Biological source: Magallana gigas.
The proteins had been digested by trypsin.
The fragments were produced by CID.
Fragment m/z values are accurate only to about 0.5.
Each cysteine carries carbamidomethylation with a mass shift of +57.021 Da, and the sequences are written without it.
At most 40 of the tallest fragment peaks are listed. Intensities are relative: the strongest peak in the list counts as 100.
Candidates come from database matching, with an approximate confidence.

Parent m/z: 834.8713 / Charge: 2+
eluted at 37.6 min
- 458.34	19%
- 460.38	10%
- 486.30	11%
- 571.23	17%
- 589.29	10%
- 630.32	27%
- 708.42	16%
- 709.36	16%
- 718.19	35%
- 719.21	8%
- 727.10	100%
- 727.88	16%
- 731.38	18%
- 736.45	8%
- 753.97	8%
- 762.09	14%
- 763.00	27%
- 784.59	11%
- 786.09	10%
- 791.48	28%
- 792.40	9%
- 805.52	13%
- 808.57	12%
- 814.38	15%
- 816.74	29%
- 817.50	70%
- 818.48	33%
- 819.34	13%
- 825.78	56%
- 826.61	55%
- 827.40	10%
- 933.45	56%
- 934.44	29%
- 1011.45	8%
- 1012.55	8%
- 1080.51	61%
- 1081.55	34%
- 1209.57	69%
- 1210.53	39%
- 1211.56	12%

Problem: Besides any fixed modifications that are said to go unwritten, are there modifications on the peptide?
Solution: Negative.

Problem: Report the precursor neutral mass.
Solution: Mass (neutral) 1667.728 Da, computed as (m/z − 1.00728) × 2.

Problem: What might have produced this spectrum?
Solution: TDSGVEFTTTGSHSDK - firm, 99%

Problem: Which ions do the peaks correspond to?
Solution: 458.34 -> y9-H2O++, 460.38 -> b5, 486.30 -> y4, 571.23 -> b6-H2O, 589.29 -> b6, 630.32 -> y6, 708.42 -> a7, 727.10 -> y14++, 731.38 -> y7, 736.45 -> b7, 784.59 -> y15++, 814.38 -> y8-H2O, 825.78 -> precursor-H2O++, 933.45 -> y9, 934.44 -> y9 isotope, 1011.45 -> a10, 1080.51 -> y10, 1081.55 -> y10 isotope, 1209.57 -> y11, 1210.53 -> y11 isotope

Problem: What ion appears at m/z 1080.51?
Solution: The peak at m/z 1080.51 is the ion y10, which here means the last 10 residues (FTTTGSHSDK), charge 1+.

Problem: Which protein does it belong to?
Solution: Voltage-dependent anion-selective channel protein 2 (CGI_10008722, K1QXY2), residues 70 to 85; number of other genes with the same peptide: 1.